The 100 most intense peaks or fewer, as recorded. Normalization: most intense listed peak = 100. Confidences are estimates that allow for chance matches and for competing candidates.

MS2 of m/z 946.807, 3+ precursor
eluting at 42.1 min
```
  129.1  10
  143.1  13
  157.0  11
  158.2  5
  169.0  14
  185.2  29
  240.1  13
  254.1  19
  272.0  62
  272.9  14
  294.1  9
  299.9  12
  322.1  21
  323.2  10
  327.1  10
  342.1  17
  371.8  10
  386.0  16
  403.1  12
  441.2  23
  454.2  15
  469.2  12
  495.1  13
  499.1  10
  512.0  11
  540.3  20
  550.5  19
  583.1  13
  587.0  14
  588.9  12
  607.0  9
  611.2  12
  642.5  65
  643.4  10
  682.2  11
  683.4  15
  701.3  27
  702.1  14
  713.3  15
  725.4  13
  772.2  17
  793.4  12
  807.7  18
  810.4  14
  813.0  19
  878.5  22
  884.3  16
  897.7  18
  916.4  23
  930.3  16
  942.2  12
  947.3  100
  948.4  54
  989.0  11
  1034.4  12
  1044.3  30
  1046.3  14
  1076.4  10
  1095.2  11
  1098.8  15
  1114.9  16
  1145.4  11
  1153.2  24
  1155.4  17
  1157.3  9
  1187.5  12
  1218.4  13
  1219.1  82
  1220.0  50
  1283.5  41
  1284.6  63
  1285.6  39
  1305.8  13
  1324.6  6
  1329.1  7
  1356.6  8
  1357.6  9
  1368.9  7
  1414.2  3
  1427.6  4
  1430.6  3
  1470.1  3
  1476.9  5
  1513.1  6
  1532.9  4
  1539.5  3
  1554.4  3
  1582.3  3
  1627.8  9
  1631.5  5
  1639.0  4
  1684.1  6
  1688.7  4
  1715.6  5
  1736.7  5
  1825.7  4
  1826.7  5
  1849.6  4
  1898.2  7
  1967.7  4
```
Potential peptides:
* LASMPSGGAVAAAAGGGSAAPAAGGSAAPAEEKK (fairly high, 90%)
PTMs: none | Molecular formula: C118H196N36O43S | Share of listed intensity explained: 31% | Organism: Xenopus laevis
Peaks accounted for:
y6: 701.3
y9 +SAA: 930.3
y11 +GG: 1044.3
y14 +PAA: 1283.5
y14(2+): 642.5
y22: 1825.7
y24 +AA: 1967.7
y31(2+): 1284.6
b2 +LA: 185.2
b3 +S: 272.0
b4 +M: 403.1
b11: 942.2
b14 +AAA: 1155.4
b23(2+): 897.7
y21-H2O: 1736.7
b3-H2O: 254.1
a2: 157.0
y16(2+) or y26(3+): 713.3
y7 or b9: 772.2
y25(2+) or b27(2+): 1034.4
y30(2+) or b31(2+): 1218.4
y6 13C: 702.1
y22 13C: 1826.7

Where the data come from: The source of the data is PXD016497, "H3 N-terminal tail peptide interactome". Species of origin: Xenopus laevis. The sample: material: egg extract; extract: biotinylated H3.3 N-terminal tail peptide pull-down, streptavidin beads. Proteolytic enzyme: trypsin. Run on Orbitrap Fusion, fragmented with HCD. Expect fragment mass errors of up to 0.5 m/z.